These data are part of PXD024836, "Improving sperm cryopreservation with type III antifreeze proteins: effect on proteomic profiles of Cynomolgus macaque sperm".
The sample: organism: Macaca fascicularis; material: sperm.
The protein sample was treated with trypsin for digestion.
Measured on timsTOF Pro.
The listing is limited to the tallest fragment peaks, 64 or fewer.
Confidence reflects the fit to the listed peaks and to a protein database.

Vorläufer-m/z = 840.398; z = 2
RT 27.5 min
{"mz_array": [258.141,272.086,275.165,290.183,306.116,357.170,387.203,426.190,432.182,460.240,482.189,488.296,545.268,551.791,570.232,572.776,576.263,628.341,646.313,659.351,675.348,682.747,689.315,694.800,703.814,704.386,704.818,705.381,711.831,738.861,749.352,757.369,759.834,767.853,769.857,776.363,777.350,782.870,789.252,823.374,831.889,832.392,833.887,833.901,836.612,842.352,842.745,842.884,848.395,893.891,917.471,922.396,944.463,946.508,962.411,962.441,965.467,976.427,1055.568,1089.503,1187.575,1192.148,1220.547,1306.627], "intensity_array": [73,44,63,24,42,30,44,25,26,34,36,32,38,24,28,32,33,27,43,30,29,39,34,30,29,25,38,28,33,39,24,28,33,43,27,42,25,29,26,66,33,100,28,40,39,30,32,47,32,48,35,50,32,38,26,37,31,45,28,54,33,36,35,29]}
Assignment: FAEDDRIELMNAQK
Match confidence: 90%
Modified residues: none
Elemental formula: C71H114N20O25S
Calculated monoisotopic mass: 1678.7985 Da
Backbone bonds with an ion: 4 of 13
Neutral mass: 1678.781 Da
Residues the ladder does not order: F1-R6, I7-E8, N11-K14
Matched peaks:
  258.14 y2-NH3
  545.27 b9^2
  694.80 b12-NH3^2
  704.39 y6
  831.89 precursor-NH3^2
  946.51 y8
  976.43 b8
  1089.50 b9
  1220.55 b10